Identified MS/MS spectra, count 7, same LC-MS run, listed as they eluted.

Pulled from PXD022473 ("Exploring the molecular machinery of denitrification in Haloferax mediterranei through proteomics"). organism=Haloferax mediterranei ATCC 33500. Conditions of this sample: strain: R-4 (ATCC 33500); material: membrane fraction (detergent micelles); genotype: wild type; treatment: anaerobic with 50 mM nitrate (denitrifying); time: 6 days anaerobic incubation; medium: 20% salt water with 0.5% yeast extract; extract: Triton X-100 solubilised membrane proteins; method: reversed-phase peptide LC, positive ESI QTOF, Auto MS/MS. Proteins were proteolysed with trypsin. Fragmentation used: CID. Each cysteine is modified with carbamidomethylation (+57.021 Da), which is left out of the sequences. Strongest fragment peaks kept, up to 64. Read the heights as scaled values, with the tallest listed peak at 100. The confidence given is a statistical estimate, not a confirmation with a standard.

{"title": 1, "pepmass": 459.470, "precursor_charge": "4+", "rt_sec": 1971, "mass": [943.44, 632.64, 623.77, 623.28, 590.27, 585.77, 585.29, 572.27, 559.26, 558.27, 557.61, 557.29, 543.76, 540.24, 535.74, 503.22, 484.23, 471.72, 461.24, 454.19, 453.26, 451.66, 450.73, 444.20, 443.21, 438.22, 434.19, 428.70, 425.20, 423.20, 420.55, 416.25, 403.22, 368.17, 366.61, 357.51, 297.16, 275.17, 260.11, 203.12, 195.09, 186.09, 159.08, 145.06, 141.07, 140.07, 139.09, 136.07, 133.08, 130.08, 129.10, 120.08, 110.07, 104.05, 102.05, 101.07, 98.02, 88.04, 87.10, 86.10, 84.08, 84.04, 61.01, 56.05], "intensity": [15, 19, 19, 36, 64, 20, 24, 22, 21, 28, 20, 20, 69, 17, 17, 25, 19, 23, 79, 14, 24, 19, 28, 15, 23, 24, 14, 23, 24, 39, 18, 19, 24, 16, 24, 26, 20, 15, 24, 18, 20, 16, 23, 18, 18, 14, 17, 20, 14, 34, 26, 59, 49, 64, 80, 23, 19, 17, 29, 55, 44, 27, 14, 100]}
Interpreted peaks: y2 +QK (275.17), y4 +DA (461.24), y5 +E (590.27), b4 (423.20), b9++ (484.23), b11++ +FM (623.28), y1-NH3 (130.08), y4-NH3 (444.20), y5-H2O (572.27), immonium E-H2O (84.04), immonium K-NH3 (84.08), immonium L/I (86.10), immonium D (88.04), immonium Q (101.07), immonium E (102.05), immonium M (104.05), immonium H (110.07), immonium F (120.08)
Interpretation: LGHDEDKTAFMEDAQK, probability 0.90
Bonds covered: 5 of 15
Precursor neutral mass: 1833.851 Da

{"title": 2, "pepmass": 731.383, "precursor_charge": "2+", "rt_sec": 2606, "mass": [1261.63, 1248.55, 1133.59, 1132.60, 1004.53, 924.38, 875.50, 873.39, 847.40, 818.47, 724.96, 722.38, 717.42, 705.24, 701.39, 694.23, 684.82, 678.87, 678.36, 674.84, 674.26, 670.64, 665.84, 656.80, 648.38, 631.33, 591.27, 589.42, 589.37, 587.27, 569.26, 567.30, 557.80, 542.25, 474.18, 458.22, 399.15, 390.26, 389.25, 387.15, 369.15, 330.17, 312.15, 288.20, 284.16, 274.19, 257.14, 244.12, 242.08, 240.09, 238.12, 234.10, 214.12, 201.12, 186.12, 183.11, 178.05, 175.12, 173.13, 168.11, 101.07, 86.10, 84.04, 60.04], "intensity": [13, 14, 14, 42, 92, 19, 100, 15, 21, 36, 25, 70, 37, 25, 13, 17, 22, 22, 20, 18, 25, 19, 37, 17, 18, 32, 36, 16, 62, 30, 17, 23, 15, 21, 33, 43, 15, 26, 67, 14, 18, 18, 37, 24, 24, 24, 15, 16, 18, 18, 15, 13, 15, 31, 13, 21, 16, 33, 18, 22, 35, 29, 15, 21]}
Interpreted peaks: y1 +R (175.12), y2 +L (288.20), y3 +T (389.25), y5 +SL (589.37), y6 +Q (717.42), y7 +T (818.47), y8 +G (875.50), y9 +E (1004.53), y10 +Q (1132.60), y11 +E (1261.63), y11++ (631.33), y12++ +S (674.84), b2 +LS (201.12), b3 +E (330.17), b4 +Q (458.22), b5 +E (587.27), b8 +GTQ (873.39), y10-H2O++ (557.80), y12-H2O++ (665.84), b2-H2O (183.11), b3-H2O (312.15), b5-H2O (569.26), a2 (173.13), parent-H2O++ (722.38), internal EQE (387.15), immonium E-H2O (84.04), immonium L/I (86.10), immonium Q (101.07)
Interpretation: LSEQEGTQSLTLR, probability 0.99
Bonds covered: 11 of 12
Precursor neutral mass: 1460.751 Da

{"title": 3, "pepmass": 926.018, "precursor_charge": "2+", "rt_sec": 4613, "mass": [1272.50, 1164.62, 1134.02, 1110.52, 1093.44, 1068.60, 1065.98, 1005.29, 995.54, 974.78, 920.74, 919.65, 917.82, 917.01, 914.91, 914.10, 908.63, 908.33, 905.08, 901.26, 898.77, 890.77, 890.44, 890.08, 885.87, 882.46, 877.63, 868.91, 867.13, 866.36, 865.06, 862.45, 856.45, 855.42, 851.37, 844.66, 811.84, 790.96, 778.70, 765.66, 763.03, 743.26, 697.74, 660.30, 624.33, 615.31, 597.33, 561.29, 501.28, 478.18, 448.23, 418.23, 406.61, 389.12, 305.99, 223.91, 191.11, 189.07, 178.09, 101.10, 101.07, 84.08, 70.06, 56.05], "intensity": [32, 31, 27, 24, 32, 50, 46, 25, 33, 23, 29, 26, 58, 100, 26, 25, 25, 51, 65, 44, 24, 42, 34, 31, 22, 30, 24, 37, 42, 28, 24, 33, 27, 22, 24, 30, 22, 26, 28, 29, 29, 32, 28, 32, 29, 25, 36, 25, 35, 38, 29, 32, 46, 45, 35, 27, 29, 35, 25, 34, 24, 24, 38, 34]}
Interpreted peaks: y4 (501.28), y5 +N (615.31), y7 +QI (856.45), y9 +VI (1068.60), b7 (882.46), b8 +I (995.54), parent-H2O++ (917.01), immonium P (70.06), immonium K-NH3 (84.08)
Interpretation: KPEELWVIQINPQTR, probability 0.90
Bonds covered: 5 of 14
Precursor neutral mass: 1850.021 Da

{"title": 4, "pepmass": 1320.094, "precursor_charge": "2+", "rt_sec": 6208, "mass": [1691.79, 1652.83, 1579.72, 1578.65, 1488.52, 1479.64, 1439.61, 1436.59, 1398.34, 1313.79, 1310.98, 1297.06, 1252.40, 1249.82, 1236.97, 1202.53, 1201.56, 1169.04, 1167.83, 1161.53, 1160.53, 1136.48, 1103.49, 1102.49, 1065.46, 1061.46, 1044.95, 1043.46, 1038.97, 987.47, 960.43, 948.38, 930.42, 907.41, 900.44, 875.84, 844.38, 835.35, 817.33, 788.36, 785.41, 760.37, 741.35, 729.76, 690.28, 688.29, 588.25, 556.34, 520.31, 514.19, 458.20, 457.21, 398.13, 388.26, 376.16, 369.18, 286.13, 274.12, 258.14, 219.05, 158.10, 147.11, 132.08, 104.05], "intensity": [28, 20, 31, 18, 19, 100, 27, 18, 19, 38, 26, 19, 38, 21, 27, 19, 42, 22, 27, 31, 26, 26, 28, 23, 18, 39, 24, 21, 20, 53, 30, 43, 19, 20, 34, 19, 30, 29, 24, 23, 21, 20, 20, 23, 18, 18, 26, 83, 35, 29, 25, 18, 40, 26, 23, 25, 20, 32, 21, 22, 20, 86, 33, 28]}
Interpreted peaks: y1 +K (147.11), y3 +LQ (388.26), y5 +PA (556.34), y7 +ND (785.41), y8 +D (900.44), y9 +S (987.47), y10 +D (1102.49), y11 +V (1201.56), y13 +DY (1479.64), y15 +LV (1691.79), b3 +MAA (274.12), b7 (688.29), b8 +E (817.33), b9 +M (948.38), b10 +L (1061.46), b11 +V (1160.53), b5-H2O (514.19), b10-H2O (1043.46), immonium M (104.05), y10 iso1 (1103.49), b11 iso1 (1161.53)
Interpretation: MAAEEGVEMLVDYVDSDNDPALQK, probability 0.99
Bonds covered: 14 of 23
Precursor neutral mass: 2638.173 Da

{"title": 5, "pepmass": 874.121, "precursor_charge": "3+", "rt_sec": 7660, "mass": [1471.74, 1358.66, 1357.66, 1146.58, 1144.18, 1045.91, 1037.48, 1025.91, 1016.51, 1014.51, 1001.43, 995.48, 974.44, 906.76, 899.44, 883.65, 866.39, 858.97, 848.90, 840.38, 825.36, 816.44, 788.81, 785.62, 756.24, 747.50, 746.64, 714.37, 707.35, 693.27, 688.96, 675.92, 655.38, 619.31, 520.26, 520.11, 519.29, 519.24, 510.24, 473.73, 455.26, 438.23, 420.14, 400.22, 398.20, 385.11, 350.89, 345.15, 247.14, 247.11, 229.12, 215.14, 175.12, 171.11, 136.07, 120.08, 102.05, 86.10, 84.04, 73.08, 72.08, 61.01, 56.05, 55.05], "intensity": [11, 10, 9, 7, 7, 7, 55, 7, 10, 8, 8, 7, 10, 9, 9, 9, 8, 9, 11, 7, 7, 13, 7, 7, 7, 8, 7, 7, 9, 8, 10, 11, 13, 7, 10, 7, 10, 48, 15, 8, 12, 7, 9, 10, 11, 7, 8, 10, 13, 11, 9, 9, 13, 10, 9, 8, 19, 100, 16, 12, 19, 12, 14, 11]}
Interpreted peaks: y1 +R (175.12), y9 (1037.48), y9++ (519.24), b2 +LG (171.11), b5 +ANV (455.26), b7 +TV (655.38), b10 +VEM (1014.51), b13 +LDD (1357.66), y9-H2O++ (510.24), b5-NH3 (438.23), internal PTYESD (693.27), immonium V (72.08), immonium E-H2O (84.04), immonium L/I (86.10), immonium E (102.05), immonium Y (136.07), b13 iso1 (1358.66)
Interpretation: LGANVTVVEMLDDILPTYESDVAR, probability 0.90
Bonds covered: 7 of 23
Precursor neutral mass: 2619.341 Da

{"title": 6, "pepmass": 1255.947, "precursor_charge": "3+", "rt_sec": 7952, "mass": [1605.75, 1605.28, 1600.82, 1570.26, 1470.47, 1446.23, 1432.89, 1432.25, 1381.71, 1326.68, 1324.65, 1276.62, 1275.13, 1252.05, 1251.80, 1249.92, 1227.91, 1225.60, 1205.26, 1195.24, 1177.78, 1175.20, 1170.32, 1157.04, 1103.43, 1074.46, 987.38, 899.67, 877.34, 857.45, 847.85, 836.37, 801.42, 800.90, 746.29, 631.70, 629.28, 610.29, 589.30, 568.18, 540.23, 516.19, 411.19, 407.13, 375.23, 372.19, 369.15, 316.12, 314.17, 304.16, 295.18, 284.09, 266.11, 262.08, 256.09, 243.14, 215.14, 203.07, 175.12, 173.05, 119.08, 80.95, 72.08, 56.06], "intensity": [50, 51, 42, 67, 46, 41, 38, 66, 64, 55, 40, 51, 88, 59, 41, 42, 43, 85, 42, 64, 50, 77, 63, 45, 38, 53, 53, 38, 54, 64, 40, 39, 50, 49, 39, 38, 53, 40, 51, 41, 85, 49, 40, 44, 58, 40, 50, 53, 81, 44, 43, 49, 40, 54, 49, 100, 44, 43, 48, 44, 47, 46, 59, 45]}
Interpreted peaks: y1 +R (175.12), y3 +TV (375.23), y14 (1600.82), y14++ (800.90), y15++ +L (857.45), y21++ (1225.60), y22++ +V (1275.13), b2 +EL (243.14), b3 +A (314.17), b6 +DEA (629.28), b4-H2O (411.19), b5-H2O (540.23), b9-H2O (987.38), a2 (215.14), parent-H2O+++ (1249.92), internal ADE (316.12), immonium V (72.08)
Interpretation: ELADEADCTLVVFDETMLLPHVEFPSAFVDTVR, probability 0.90
Bonds covered: 9 of 32
Precursor neutral mass: 3764.819 Da

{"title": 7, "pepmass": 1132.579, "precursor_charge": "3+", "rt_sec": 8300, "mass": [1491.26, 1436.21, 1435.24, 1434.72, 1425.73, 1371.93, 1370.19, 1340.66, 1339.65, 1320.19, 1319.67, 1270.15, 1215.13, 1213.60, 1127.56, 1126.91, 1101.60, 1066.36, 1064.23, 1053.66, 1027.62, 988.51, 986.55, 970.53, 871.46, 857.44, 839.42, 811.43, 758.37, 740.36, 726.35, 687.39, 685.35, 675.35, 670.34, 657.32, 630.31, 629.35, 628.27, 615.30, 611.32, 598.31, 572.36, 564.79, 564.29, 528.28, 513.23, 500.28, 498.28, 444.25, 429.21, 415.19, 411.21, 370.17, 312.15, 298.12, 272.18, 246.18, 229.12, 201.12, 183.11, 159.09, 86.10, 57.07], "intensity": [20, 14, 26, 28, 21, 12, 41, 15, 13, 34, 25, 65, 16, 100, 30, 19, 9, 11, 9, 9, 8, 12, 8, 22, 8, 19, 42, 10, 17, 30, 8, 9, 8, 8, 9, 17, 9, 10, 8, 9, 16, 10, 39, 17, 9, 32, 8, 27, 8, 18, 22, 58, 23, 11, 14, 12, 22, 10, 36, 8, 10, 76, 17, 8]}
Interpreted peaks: y4 (444.25), y5 +K (572.36), y6 +D (687.39), y10 (1127.56), y10++ (564.29), y12 +PD (1339.65), y12++ (670.34), y22++ (1213.60), y23++ +I (1270.15), y24++ +V (1319.67), y25++ +T (1370.19), y26++ +E (1434.72), y27++ +L (1491.26), b2 +VE (229.12), b3 +W (415.19), b4 +L (528.28), b5 +E (657.32), b6 +T (758.37), b7 +V (857.44), b8 +I (970.53), y26-H2O++ (1425.73), b6-H2O (740.36), b7-H2O (839.42), a2 (201.12), a4 (500.28), parent-NH3+++ (1126.91), internal DVP (312.15), internal EWL (429.21), immonium L/I (86.10), immonium W (159.09), y12 iso1 (1340.66)
Interpretation: VEWLETVIPYLESLGLDVPDPDEVDKPTAR, probability 0.90
Bonds covered: 12 of 29
Precursor neutral mass: 3394.715 Da